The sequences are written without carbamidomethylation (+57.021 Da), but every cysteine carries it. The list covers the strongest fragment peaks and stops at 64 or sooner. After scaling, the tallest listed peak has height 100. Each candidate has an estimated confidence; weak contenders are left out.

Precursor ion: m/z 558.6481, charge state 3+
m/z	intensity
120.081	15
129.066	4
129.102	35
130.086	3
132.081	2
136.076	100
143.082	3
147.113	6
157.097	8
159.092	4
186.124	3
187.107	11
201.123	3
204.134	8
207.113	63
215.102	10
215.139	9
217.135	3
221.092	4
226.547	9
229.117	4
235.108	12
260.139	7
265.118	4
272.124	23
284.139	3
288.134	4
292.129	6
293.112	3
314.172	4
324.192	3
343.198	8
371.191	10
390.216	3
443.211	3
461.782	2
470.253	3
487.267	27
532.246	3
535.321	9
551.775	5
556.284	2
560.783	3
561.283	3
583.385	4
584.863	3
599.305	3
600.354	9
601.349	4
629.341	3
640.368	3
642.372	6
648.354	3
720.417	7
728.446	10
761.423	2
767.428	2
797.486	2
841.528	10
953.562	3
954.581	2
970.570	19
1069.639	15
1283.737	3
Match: AYGVN(deam)VVEIKLPWGK
Est. probability: 99%
Elemental formula: C80H124N18O21
Mass error: +2.2 ppm
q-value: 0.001
Organism: Fervidobacterium pennivorans
Precursor neutral mass: 1672.922 Da
Order taken from the database: A1-Y2
What each peak is: 129.102: y1-H2O, 130.086: y1-NH3, 136.076: immonium Y, 147.113: y1, 157.097: int(GV), 159.092: immonium W, 186.124: y2-H2O, 187.107: y2-NH3, 201.123: int(VE-CO), 204.134: y2, 207.113: a2, 215.102: int(VN(deam)), 221.092: int(YG), 229.117: int(VE), 235.108: b2, 272.124: int(GVN(deam)), 284.139: int(PW), 292.129: b3, 314.172: int(VN(deam)V), 371.191: int(GVN(deam)V), 390.216: y3, 443.211: int(N(deam)VVE), 487.267: y4, 535.321: y9 2+, 584.863: y10 2+, 600.354: y5, 642.372: y11 2+, 720.417: y13 2+, 728.446: y6, 841.528: y7, 970.570: y8, 1069.639: y9, 1283.737: y11

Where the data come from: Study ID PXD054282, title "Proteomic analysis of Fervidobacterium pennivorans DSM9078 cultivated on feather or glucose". Taxonomy: Fervidobacterium pennivorans DSM 9078. Experimental condition: strain: DSM 9078; genome: CP003260. The enzyme used for digestion was trypsin. MS used: Orbitrap Exploris 480.